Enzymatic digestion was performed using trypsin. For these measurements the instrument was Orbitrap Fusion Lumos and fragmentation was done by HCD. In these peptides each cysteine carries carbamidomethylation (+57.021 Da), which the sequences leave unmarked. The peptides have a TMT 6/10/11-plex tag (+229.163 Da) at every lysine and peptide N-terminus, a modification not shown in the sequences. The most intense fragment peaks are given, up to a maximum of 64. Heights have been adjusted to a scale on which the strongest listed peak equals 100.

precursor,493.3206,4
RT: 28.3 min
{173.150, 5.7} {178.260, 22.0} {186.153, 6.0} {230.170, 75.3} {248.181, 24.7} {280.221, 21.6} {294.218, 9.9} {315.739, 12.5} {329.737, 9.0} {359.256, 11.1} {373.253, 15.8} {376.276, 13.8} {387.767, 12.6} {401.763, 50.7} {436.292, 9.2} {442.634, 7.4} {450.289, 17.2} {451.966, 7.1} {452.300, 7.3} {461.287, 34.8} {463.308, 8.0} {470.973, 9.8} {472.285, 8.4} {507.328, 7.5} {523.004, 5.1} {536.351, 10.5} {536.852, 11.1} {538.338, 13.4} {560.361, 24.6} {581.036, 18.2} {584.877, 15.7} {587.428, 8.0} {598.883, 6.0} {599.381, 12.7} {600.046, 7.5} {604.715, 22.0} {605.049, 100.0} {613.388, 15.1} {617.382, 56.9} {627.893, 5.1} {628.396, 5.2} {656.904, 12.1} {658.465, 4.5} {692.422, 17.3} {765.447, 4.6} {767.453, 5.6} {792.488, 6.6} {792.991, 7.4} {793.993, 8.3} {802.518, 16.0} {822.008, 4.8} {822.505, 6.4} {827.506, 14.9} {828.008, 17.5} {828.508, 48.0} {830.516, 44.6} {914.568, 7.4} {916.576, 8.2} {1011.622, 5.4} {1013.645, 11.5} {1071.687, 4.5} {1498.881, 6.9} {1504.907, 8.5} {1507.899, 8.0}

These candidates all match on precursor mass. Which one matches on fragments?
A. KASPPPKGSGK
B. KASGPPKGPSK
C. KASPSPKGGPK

B
Matched b and y ions per candidate: 9 for A, 20 for B and 9 for C.

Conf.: 0.99
Peaks accounted for:
- tag ion, 230.170
- b1++, 294.218
- b2++, 329.737
- b3++, 373.253
- y1, 376.276
- b4++, 401.763
- b5++, 450.289
- b7+++, 451.966
- b7+++ isotope, 452.300
- y2, 463.308
- b8+++, 470.973
- y6++, 536.351
- y6++ isotope, 536.852
- y3, 560.361
- y7++, 584.877
- b1, 587.428
- y8++, 613.388
- y4, 617.382
- y9++, 656.904
- b2, 658.465
- y10++, 692.422
- b4, 802.518
- y6, 1071.687